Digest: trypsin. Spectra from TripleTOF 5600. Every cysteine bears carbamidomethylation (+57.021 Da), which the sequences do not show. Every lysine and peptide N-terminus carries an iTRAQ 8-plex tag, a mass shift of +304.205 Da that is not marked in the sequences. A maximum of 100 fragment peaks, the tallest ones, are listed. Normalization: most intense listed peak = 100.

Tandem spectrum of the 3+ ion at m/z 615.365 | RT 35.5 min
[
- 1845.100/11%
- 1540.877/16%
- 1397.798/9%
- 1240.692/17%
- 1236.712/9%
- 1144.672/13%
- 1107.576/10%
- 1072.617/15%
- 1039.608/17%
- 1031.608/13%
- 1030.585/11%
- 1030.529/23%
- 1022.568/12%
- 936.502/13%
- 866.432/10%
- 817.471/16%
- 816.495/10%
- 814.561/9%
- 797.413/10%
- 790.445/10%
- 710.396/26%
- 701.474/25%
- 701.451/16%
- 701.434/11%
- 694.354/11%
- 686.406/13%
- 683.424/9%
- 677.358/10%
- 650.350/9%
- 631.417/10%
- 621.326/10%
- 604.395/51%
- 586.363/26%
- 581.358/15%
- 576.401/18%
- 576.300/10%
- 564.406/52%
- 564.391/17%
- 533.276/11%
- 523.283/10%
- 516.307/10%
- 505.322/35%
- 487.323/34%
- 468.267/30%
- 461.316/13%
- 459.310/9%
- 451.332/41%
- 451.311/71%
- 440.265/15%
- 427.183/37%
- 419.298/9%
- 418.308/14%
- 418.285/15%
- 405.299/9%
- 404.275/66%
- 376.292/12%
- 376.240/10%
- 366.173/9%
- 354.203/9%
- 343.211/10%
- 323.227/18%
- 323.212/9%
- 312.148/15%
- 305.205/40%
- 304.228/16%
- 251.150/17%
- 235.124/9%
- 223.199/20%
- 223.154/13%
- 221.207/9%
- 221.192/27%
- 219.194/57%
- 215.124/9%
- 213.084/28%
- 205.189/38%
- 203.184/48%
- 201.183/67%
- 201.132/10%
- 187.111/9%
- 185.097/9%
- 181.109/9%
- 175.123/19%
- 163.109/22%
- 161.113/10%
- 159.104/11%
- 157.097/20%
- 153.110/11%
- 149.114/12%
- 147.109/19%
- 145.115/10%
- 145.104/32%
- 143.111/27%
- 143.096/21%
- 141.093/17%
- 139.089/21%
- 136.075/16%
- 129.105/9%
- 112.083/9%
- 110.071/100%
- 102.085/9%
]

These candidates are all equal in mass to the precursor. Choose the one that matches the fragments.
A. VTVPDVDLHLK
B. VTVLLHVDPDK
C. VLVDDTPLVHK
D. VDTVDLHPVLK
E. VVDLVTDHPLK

A. Totals of matched b and y ions: 8 for A, 4 for B, 2 for C, 3 for D and 3 for E.

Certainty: 0.90
Assignments: Imm-H 110.07 | a1 376.29 | b1 404.28 | internal PDVD 427.18 | y1 451.31 | b2-H2O 487.32 | b2 505.32 | y2 564.41 | a3 576.40 | b3 604.40 | b4 701.45 | y4 814.56 | b7 1030.59